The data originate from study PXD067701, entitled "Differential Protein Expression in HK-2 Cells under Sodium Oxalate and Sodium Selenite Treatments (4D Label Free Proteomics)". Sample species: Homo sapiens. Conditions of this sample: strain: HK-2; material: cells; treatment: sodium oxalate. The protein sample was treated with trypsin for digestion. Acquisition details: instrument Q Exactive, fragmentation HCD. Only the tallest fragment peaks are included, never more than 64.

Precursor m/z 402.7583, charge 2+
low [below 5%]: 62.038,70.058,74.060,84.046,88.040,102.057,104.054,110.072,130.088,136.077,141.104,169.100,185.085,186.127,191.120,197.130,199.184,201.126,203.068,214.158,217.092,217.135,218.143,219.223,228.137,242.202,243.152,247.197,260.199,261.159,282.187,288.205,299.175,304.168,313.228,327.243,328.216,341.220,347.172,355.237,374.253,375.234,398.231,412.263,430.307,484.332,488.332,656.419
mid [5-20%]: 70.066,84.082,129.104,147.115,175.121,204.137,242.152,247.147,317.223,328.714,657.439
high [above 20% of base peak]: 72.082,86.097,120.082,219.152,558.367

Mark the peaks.
72.082 is imm. V, 84.082 is imm. K-17, 86.097 is imm. L/I, 120.082 is imm. F, 129.104 is y1-18, 130.088 is y1-17, 147.115 is y1, 186.127 is y2-18, 204.137 is y2, 219.152 is a2, 228.137 is internal VGA, 242.152 is internal GAI, 247.147 is b2, 304.168 is b3, 317.223 is y3, 341.220 is internal VGAI, 355.237 is internal GAII, 430.307 is y4, 558.367 is y6, 657.439 is y7

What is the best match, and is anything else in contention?
FVGAIIGK
Estimated probability: 99%

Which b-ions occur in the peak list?
b2 and b3.

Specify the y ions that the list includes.
y1, y2, y3, y4, y6 and y7.

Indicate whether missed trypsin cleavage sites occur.
The peptide contains none.

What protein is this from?
Insulin-like growth factor 2 mRNA-binding protein 2 (IGF2BP2, Q9Y6M1), residues 204 to 211 (not unique: other genes encoding it, 1).